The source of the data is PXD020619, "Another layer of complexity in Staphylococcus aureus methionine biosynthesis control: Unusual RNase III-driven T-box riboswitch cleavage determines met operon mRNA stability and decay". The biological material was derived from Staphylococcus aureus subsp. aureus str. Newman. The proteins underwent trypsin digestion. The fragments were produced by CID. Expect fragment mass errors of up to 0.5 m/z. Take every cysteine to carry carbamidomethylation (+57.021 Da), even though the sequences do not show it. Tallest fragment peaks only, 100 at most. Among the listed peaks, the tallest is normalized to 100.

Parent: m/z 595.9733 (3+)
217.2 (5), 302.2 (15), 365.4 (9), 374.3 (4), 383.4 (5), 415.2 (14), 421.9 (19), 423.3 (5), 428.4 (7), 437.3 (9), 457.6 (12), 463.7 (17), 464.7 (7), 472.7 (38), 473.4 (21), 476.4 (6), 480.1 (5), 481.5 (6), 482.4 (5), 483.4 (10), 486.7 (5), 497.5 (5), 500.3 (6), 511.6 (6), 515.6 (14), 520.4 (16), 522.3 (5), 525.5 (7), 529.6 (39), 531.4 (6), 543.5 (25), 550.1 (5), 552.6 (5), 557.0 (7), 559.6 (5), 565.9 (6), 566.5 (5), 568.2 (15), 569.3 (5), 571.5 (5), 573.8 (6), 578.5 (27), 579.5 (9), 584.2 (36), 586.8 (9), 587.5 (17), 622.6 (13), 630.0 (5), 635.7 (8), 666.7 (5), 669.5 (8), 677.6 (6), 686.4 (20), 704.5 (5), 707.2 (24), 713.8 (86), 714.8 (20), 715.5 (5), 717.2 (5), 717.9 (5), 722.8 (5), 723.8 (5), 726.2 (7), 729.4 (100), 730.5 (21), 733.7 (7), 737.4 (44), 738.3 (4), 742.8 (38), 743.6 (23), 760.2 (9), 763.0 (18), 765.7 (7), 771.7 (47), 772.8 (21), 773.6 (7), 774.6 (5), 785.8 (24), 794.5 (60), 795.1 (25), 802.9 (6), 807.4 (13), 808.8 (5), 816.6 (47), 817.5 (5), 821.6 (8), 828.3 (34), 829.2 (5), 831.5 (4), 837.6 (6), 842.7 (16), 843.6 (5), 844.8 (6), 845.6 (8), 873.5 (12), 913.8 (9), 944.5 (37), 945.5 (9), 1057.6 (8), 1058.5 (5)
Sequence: VNHYETEAIWQLFK[Label:13C(6)15N(2)] - near certain
Modifications: a heavy SILAC label on K14 | Chemical formula: C78[13C]6H120N18[15N]2O23 | Calculated mass: 1784.8977 Da | Share of listed intensity explained: 37% | Cleavages seen: 7 of 13 | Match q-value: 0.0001 | Taxon: Staphylococcus aureus
What each peak is:
302.2 y2+
365.4 y5++
415.2 y3+
421.9 y6++
437.3 b7++
457.6 y7++
472.7 b8++
520.4 b9-H2O++
529.6 b9++
543.5 y4+
622.6 b10++
686.4 b11++
729.4 y5+
730.5 y5+ isotope
742.8 b12++
816.6 b13++
842.7 y6+
843.6 y6+ isotope
873.5 b7+
913.8 y7+
944.5 b8+
945.5 b8+ isotope
1057.6 b9+
1058.5 b9+ isotope